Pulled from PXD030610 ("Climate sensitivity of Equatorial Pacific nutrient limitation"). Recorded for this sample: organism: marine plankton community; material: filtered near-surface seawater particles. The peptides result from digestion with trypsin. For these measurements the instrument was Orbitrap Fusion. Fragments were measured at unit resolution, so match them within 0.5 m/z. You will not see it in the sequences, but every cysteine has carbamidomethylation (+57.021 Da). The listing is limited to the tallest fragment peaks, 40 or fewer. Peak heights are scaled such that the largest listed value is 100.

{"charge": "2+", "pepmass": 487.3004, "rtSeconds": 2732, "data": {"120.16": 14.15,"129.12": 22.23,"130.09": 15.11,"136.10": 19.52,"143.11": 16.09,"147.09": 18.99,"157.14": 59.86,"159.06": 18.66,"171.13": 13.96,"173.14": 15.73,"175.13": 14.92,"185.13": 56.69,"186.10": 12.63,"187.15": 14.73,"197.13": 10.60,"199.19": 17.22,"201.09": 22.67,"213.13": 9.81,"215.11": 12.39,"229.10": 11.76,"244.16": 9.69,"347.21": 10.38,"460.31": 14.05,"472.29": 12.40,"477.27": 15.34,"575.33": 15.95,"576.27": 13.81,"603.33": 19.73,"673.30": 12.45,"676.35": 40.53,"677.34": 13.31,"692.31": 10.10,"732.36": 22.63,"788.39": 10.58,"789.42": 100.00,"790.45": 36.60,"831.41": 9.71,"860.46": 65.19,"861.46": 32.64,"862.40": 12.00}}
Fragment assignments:
- 789.42: y7+
- 860.46: y8+
- 157.14: a2+
- 185.13: b2+
- 676.35: y6+
- 790.45: y7+ M+1
- 861.46: y8+ M+1
- 129.12: y1-H2O+
- 147.09: y1+
- 575.33: y5+
- 460.31: y4+
- 677.34: y6+ M+1
- 229.10: y2-NH3+
- 347.21: y3+
Proposed peptide: IALTDITVK
P(correct): 99%
Other possibilities: n/a
Mods: none
Molecular formula: C44H80N10O14
Theoretical neutral mass: 972.5855 Da
Explained intensity: 57%
Bond coverage: 7 of 8
Neutral mass: 972.586 Da